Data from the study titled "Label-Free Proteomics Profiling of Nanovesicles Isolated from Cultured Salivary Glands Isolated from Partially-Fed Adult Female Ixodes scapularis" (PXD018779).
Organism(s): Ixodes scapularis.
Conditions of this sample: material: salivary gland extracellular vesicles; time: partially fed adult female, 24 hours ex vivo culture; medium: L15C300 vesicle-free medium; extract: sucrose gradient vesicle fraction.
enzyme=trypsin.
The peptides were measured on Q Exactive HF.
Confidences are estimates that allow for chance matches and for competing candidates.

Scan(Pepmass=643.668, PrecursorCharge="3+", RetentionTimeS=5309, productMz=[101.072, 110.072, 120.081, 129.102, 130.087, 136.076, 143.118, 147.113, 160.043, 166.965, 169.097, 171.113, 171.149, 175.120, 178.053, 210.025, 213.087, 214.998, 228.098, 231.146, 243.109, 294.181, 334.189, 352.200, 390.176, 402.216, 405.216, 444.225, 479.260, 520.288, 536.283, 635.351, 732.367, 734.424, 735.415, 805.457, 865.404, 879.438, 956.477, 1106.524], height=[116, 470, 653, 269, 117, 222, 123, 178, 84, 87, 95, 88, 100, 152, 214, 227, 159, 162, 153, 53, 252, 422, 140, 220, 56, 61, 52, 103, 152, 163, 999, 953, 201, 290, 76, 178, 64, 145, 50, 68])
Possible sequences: {"LTHPAPDFSGTAVVGGQFK": 0.99}
Elemental formula: C88H133N23O26; Intensity explained: 78%; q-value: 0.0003; Protein match: thioredoxin-dependent peroxiredoxin (IscW_ISCW010532, B7Q8W6); Location: 32-50; Species: Ixodes scapularis; Neutral mass: 1927.982 Da
Assignments:
- 147.113: y1
- 294.181: y2
- 479.260: y4
- 536.283: y5
- 635.351: y6
- 734.424: y7
- 805.457: y8
- 352.200: b3
- 520.288: b5
- 732.367: b7
- 879.438: b8
- 129.102: y1-H2O
- 130.087: y1-NH3
- 405.216: y3-NH3
- 334.189: b3-H2O
- 1106.524: b11-H2O
- 143.118: int AV-CO
- 169.097: int PA
- 171.113: int AV
- 213.087: int PD
- 243.109: int GGQ
- 390.176: int GGQF
- 101.072: Imm-Q
- 110.072: Imm-H
- 120.081: Imm-F